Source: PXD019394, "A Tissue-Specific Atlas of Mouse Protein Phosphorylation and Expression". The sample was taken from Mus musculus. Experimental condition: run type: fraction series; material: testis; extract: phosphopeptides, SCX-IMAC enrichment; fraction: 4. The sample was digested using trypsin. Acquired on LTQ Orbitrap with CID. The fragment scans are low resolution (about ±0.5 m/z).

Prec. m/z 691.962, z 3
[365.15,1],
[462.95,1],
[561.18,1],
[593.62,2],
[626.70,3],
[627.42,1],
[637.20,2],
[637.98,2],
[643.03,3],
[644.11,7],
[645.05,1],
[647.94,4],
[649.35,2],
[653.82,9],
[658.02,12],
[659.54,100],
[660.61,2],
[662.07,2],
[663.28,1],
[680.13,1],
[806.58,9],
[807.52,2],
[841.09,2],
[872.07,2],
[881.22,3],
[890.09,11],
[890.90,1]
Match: S[Phospho]QS[Phospho]PSISHC[Carbamidomethyl]QVEQLVSK (confidence 85%)
Chemical formula: C79H134N24O35P2S
Explained intensity: 73%
Bond coverage: 3 of 16
Source protein: HORMA domain-containing protein 1 (Hormad1, Q9D5T7)
Species: Mus musculus
Order not shown by the fragments: S1-Q2, P4-I6, S7-K17
Peak annotations: 658.02: y11(2+), 659.54: precursor-H3PO4(3+), 806.58: y14(2+), 841.09: y15-H3PO4(2+), 872.07: b15-H3PO4(2+), 890.09: y15(2+)